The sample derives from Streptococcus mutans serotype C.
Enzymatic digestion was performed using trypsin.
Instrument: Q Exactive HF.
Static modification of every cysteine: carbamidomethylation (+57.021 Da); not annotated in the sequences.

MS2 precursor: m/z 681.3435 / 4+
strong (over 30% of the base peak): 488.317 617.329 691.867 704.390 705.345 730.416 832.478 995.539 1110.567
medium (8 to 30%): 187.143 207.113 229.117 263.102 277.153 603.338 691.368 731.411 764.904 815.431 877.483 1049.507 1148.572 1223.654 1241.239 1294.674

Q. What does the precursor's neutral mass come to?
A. Applying (m/z − 1.00728) × 4 yields 2721.345 Da.

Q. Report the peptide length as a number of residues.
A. It has 23 residues.

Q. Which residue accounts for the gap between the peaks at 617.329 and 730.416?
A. The difference is 113.087, which corresponds to leucine or isoleucine (L/I), residue mass 113.084.

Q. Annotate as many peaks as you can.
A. b6 = 730.416; b5 = 617.329; y6 = 704.390; y4 = 488.317; y7 = 832.478; y8 = 995.539; y9 = 1110.567; y13 2+ = 764.904; y10 = 1223.654; y12 2+ = 691.368; DI internal = 229.117; IY internal = 277.153; FD internal = 263.102; b7 = 877.483; y5 = 603.338

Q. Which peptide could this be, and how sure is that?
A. KPDIYIFDDSFSALDYKTDSLLR
Match probability: 99%